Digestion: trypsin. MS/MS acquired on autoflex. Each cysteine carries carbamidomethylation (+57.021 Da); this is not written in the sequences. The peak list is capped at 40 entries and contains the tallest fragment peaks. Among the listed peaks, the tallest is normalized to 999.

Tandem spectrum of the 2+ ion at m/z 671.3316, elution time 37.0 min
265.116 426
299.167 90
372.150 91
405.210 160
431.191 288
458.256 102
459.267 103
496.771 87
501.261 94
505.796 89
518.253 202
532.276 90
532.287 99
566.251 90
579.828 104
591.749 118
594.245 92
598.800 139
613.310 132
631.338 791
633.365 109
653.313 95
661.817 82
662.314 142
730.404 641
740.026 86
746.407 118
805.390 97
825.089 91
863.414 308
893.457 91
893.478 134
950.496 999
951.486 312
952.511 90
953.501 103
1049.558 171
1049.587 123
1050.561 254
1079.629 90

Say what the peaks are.
y4 = 518.253; y5 +L = 631.338; y6 +V = 730.404; y7 +Y = 893.478; y8 +G = 950.496; y9 +V = 1049.558; b4-H2O = 431.191; b5-H2O = 594.245; a2 = 265.116; internal QNE = 372.150

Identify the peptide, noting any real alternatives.
EYVGYVLQNEK (confident, 99%)

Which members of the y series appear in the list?
y4, y5, y6, y7, y8 and y9.